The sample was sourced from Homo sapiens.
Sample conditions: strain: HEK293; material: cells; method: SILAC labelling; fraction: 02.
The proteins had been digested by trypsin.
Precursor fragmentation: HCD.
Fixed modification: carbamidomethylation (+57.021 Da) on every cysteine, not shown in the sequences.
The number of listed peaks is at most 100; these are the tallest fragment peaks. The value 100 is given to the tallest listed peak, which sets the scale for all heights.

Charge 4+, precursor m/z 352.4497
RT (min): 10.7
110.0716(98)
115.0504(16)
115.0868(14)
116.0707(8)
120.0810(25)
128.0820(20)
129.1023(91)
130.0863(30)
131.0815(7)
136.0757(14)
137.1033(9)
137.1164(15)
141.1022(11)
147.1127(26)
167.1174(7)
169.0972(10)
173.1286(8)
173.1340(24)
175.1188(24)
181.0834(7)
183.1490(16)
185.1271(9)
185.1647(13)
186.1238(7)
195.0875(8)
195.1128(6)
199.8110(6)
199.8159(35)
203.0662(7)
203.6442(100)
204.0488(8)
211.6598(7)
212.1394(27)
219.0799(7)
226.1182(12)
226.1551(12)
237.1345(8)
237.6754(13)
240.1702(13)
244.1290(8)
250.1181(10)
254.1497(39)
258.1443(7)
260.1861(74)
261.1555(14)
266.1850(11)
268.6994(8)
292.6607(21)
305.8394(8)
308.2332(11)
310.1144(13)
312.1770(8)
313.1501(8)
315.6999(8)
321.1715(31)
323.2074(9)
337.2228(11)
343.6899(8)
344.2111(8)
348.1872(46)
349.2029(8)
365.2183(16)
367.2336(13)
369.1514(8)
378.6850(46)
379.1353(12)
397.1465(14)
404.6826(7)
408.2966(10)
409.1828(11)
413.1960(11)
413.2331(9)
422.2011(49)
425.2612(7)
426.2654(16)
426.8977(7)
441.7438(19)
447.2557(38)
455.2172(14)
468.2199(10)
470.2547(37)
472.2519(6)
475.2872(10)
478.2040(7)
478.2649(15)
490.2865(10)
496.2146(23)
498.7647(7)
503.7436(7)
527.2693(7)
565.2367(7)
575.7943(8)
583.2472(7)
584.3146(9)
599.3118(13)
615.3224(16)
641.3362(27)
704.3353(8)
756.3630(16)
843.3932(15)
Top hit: KKPPLSN[+0.9840]GHVSNK (confidence 0.99)
Modifications: deamidation on N7 | Molecular formula: C61H103N19O19 | Monoisotopic mass: 1405.7678 Da | Precursor error: +1.4 ppm | Bonds covered: 12 of 12 | From protein: Integrator complex subunit 15 (INTS15, Q96N11)
Marked peaks:
110.0716 imm H
129.1023 b2²⁺
422.2011 y8²⁺
348.1872 y3
378.6850 y7²⁺
447.2557 y4
321.1715 y6²⁺
130.0863 y1-NH3
641.3362 y6
147.1127 y1
292.6607 y5²⁺
756.3630 y7
843.3932 y8
261.1555 y2
397.1465 internal SN[+0.9840]GH
310.1144 internal N[+0.9840]GH
240.1702 b2-NH3
226.1551 b4²⁺
413.1960 y8-H2O²⁺
409.1828 internal N[+0.9840]GHV
337.2228 b3-NH3
323.2074 internal KPP
584.3146 y5
575.7943 y11²⁺
244.1290 y2-NH3
527.2693 y10²⁺
426.8977 y12³⁺
131.0815 y2²⁺
472.2519 b9-NH3²⁺